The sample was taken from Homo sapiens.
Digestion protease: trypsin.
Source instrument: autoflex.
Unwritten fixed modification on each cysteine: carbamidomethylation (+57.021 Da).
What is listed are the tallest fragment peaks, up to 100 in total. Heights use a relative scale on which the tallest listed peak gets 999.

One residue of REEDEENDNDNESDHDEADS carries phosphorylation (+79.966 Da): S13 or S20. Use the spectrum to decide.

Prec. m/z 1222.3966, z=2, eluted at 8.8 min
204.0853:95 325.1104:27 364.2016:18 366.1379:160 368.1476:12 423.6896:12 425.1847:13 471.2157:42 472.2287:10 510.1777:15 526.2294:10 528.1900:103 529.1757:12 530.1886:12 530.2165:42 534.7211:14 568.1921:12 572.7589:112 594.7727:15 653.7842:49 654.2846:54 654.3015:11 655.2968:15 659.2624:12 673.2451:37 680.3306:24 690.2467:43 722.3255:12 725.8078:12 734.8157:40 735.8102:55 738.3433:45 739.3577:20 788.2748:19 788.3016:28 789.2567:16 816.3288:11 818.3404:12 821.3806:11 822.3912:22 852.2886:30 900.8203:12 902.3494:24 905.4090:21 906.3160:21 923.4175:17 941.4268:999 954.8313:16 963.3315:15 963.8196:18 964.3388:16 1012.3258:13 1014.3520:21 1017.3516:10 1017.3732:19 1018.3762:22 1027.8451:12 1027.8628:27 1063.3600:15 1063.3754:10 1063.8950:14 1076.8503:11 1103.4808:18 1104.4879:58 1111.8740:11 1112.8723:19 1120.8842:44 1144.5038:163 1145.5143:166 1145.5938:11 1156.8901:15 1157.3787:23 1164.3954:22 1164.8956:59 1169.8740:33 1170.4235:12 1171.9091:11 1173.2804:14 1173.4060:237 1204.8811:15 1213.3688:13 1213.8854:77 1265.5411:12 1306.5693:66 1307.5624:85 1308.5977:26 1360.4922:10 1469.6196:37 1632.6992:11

The site is S13: REEDEENDNDNES(+79.97)DHDEADS. Judged by y6 at 673.2451, y7 at 788.2748 and b19²⁺ at 1169.8740, the fit is to S13 and not to S20.

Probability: 99%
Marked peaks: 530.2165 b4, 659.2624 b5, 673.2451 y6, 788.2748 y7, 788.3016 b6, 902.3494 b7, 963.3315 b16-H3PO4²⁺, 1012.3258 b16²⁺, 1017.3732 b8, 1018.3762 b8 13C, 1027.8628 b17-H3PO4²⁺, 1063.3754 b18-H3PO4²⁺, 1076.8503 b17²⁺, 1120.8842 b19-H3PO4²⁺, 1169.8740 b19²⁺, 1173.4060 p-H3PO4²⁺, 1213.8854 p-NH3²⁺, 1360.4922 b11